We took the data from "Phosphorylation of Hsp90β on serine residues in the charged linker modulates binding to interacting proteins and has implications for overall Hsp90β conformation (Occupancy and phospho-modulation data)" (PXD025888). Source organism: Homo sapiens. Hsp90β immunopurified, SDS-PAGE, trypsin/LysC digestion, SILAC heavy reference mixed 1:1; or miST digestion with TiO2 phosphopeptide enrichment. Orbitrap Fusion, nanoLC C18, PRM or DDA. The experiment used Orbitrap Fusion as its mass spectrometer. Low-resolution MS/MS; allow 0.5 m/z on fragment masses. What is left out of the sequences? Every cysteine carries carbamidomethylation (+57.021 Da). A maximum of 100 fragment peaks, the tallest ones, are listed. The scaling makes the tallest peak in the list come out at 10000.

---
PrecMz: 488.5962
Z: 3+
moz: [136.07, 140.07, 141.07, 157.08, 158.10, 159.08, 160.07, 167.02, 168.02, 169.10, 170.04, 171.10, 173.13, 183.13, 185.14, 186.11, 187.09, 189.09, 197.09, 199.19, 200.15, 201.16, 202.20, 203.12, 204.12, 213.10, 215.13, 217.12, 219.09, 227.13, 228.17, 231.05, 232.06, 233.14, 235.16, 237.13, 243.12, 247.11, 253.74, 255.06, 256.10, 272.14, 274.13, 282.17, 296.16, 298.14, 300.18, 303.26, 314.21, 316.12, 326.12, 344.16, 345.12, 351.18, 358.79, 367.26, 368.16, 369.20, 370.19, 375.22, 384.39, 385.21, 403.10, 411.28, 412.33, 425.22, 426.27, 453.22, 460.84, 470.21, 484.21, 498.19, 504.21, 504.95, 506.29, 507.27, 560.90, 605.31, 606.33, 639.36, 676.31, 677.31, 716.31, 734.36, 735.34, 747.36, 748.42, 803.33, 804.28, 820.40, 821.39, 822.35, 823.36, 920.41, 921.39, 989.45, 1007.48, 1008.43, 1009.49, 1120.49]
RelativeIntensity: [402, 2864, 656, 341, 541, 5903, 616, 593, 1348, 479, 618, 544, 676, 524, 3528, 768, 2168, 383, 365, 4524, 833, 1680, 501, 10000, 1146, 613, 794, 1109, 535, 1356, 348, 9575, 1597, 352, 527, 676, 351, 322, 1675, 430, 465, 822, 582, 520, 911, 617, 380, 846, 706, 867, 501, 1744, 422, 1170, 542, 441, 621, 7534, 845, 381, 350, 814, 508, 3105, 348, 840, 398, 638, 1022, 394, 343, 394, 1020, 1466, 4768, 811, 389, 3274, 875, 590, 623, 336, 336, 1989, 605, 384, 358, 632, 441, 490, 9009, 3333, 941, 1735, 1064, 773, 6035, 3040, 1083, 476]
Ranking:
  TELISVSEVHPSR(+10.01)	very strong, 99%
Modifications: a heavy SILAC label on R13
Chemical formula: C56[13C]6H104N14[15N]4O22
Theoretical neutral mass: 1462.7655 Da
Precursor error: +0.8 ppm
Taxon: Homo sapiens
Stretches of unproven order: T1-E2
Ions assigned: 168.02 (y1-17) | 185.14 (y1) | 203.12 (a2) | 213.10 (b2-18) | 231.05 (b2) | 253.74 (y4^2) | 272.14 (y2) | 303.26 (y5^2) | 316.12 (a3) | 326.12 (b3-18) | 344.16 (b3) | 351.18 (y3-18) | 369.20 (y3) | 370.19 (y3 iso1) | 411.28 (y7^2) | 460.84 (y8^2) | 504.21 (y9^2) | 506.29 (y4) | 507.27 (y4 iso1) | 560.90 (y10^2) | 605.31 (y5) | 606.33 (y5 iso1) | 734.36 (y6) | 735.34 (y6 iso1) | 821.39 (y7) | 822.35 (y7 iso1) | 920.41 (y8) | 921.39 (y8 iso1) | 1007.48 (y9) | 1008.43 (y9 iso1) | 1120.49 (y10)